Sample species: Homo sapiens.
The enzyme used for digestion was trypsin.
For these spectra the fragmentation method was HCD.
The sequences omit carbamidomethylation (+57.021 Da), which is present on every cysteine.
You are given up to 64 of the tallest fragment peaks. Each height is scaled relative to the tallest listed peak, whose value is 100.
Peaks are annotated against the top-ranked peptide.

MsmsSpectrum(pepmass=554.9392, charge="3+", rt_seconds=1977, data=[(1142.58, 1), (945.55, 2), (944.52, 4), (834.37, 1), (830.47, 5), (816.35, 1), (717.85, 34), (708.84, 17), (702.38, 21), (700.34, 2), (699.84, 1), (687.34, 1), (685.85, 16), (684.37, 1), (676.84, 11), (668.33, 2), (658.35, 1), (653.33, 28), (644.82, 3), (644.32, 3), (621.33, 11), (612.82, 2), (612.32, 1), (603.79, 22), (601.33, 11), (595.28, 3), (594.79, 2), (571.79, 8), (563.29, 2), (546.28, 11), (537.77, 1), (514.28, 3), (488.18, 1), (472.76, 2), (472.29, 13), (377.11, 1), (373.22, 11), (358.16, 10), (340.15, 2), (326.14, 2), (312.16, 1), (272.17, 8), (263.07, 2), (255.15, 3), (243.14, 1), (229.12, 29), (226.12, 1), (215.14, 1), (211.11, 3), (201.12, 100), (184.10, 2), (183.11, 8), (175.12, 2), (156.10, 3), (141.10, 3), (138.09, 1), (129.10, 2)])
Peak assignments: {"175.12": "y1 +R", "272.17": "y2 +P", "373.22": "y3 +T", "472.29": "y4 +V", "601.33": "y5 +E", "702.38": "y6 +T", "830.47": "y7 +K", "944.52": "y8 +N", "472.76": "y8^2+", "546.28": "y9^2+ +M[Oxidation]", "603.79": "y10^2+ +D", "653.33": "y11^2+ +V", "717.85": "y12^2+ +E", "229.12": "b2 +DL", "358.16": "b3 +E", "255.15": "y2-NH3", "684.37": "y6-H2O", "514.28": "y9-CH4SO^2+", "537.77": "y9-NH3^2+", "1142.58": "y10-CH4SO", "571.79": "y10-CH4SO^2+", "594.79": "y10-H2O^2+", "595.28": "y10-NH3^2+", "621.33": "y11-CH4SO^2+", "644.32": "y11-H2O^2+", "644.82": "y11-NH3^2+", "685.85": "y12-CH4SO^2+", "708.84": "y12-H2O^2+", "211.11": "b2-H2O", "340.15": "b3-H2O", "201.12": "a2", "263.07": "internal DM[Oxidation]", "377.11": "internal DM[Oxidation]N"}
ID: DLEVDM[Oxidation]NKTEVTPR, 0.99
Elemental formula: C68H115N19O27S
Monoisotopic mass: 1661.7931 Da
Precursor error: +1.6 ppm
Share of listed intensity explained: 88%
Protein match: Long-chain-fatty-acid--CoA ligase ACSBG2 (ACSBG2, Q5FVE4)
Residues: 13-26
Precursor neutral mass: 1661.796 Da
Residues whose order the peaks leave open: D1-L2